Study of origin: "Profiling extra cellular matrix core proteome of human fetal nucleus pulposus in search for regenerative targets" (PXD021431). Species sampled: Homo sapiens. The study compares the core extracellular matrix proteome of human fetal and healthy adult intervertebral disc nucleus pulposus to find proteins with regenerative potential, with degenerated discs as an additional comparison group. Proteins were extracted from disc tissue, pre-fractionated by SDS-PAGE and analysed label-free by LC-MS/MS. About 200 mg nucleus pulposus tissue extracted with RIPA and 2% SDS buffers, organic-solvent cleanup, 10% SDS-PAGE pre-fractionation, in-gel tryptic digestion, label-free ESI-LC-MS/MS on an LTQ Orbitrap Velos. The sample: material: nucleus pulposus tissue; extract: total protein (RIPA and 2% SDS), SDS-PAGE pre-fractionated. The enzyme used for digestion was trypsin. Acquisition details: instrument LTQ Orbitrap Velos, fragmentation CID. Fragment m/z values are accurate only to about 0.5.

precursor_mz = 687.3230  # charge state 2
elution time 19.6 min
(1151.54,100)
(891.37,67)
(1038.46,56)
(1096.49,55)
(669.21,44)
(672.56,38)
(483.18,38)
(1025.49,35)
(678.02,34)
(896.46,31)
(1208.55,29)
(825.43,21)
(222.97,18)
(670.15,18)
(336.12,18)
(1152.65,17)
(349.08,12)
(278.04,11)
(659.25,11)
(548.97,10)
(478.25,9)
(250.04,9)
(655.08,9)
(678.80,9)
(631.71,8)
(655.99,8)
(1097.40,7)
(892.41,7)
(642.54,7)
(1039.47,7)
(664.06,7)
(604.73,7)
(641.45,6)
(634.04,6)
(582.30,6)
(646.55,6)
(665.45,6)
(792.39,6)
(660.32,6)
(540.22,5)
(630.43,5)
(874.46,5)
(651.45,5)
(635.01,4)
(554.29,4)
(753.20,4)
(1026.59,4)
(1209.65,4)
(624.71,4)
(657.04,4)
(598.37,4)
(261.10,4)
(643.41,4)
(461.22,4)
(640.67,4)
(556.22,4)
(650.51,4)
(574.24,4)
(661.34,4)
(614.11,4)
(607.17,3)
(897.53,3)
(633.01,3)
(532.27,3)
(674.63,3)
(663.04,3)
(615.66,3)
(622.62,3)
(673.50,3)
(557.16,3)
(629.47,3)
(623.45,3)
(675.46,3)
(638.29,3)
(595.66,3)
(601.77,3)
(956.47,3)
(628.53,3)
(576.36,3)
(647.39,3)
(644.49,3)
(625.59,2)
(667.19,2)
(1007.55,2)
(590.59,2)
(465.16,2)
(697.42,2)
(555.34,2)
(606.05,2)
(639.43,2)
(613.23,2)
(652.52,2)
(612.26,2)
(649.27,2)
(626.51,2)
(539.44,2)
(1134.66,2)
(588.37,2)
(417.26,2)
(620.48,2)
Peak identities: 222.97 is y2 +GM(+15.99), 336.12 is y3 +L, 483.18 is y4 +F, 582.30 is y5 +V, 825.43 is y7 +KD, 896.46 is y8 +A, 1025.49 is y9 +E, 1096.49 is y10 +A, 548.97 is y10++, 278.04 is b2 +NY, 349.08 is b3 +A, 478.25 is b4 +E, 792.39 is b7 +AKD, 891.37 is b8 +V, 1038.46 is b9 +F, 1151.54 is b10 +L, 1208.55 is b11 +G, 465.16 is y4-H2O, 1007.55 is y9-H2O, 261.10 is b2-NH3, 461.22 is b4-NH3, 659.25 is b6-H2O, 250.04 is a2, 678.02 is precursor-H2O++, 892.41 is b8 iso1, 897.53 is y8 iso1, 1026.59 is y9 iso1, 1039.47 is b9 iso1, 1097.40 is y10 iso1, 1152.65 is b10 iso1, 1209.65 is b11 iso1
Best candidate: NYAEAKDVFLGM(+15.99) (prob. 99%)
PTMs: oxidation on M12
Chemical formula: C61H92N14O20S
Precursor mass error: -1.3 ppm
Protein: Albumin (ALB, P02768)
Protein positions: 342-353
Observed mass: 1372.631 Da
Specificity: one end was not made by the enzyme